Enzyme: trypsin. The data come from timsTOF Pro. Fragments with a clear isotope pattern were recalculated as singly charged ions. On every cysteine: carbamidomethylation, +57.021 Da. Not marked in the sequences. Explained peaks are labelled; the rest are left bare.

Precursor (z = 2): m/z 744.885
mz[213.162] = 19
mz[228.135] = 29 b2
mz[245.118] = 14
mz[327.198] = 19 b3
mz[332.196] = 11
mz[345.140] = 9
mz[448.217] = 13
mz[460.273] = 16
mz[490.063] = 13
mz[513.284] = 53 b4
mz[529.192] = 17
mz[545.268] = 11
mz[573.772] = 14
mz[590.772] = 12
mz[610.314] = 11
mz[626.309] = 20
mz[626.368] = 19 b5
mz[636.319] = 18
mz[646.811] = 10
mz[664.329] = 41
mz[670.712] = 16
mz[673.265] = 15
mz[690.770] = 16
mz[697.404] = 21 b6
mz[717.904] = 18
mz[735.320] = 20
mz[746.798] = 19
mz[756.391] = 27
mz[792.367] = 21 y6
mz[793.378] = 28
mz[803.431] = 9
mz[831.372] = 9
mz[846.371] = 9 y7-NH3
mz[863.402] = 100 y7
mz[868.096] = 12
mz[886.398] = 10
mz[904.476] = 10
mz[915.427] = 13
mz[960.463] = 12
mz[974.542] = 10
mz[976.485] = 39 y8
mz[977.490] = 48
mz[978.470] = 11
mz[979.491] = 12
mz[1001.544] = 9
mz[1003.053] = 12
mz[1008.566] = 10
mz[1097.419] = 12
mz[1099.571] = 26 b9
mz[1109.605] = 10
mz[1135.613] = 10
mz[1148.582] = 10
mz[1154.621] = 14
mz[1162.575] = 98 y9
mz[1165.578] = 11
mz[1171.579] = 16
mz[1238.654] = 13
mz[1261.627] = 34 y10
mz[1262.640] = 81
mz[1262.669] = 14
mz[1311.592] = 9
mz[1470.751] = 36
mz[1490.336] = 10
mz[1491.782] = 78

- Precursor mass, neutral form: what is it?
  The neutral mass is 1487.755 Da, from (m/z − 1.00728) × 2.

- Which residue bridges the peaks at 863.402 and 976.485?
  The match is leucine or isoleucine (L/I): gap 113.083, residue mass 113.084.

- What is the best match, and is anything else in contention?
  {"NIVWIAECISQR": "secure, 99%"}

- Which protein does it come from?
  V-type proton ATPase subunit d 2 (Atp6v0d2, Q80SY3), residues 327 to 338.

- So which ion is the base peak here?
  The identity of the m/z 863.402 peak is y7: the last 7 residues (AECISQR), charge 1+.

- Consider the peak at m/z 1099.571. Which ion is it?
  Identity of m/z 1099.571: b9 - the first 9 residues (NIVWIAECI), charge 1+.